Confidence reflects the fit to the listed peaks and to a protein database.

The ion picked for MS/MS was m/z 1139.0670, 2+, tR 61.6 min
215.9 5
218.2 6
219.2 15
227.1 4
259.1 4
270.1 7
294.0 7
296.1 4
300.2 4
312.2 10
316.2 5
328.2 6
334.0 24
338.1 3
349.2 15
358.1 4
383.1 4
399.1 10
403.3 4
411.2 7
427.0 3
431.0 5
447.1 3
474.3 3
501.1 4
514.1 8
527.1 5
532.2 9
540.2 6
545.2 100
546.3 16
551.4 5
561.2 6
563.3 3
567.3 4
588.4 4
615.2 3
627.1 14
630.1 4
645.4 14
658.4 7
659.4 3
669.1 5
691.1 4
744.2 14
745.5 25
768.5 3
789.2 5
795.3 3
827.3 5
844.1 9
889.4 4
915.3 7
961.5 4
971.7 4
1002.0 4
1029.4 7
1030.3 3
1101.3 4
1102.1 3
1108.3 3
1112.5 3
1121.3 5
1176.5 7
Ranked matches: {"M[+15.9949]ADPTIVEEVM[+15.9949]NAVSIPVMAK": "confident, 99%"}
Calculated mass: 2276.1102 Da | Precursor mass error: +4.0 ppm | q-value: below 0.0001 | Source protein: Pyridoxal 5'-phosphate synthase subunit PdxS (pdxS, P37527) | Stretches of unproven order: M1-A2, P4-T5, E8-V10, N12-V14, P17-V18, A20-K21
Fragment assignments:
ion	m/z
y2	218.2
b2	219.2
b3	334.0
y3	349.2
b5-H2O	514.1
b5	532.2
y5	545.2
y5 iso1	546.3
b6-H2O	627.1
b6	645.4
y6	658.4
y6 iso1	659.4
b7	744.2
y7	745.5
y10	1029.4
y10 iso1	1030.3
b10	1101.3
b10 iso1	1102.1
y11	1176.5

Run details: This sample is of Bacillus subtilis subsp. subtilis NCIB 3610 = ATCC 6051 = DSM 10 origin. Enzyme used for proteolysis: trypsin. MS2 fragmentation method: HCD. Low-resolution MS/MS; allow 0.5 m/z on fragment masses.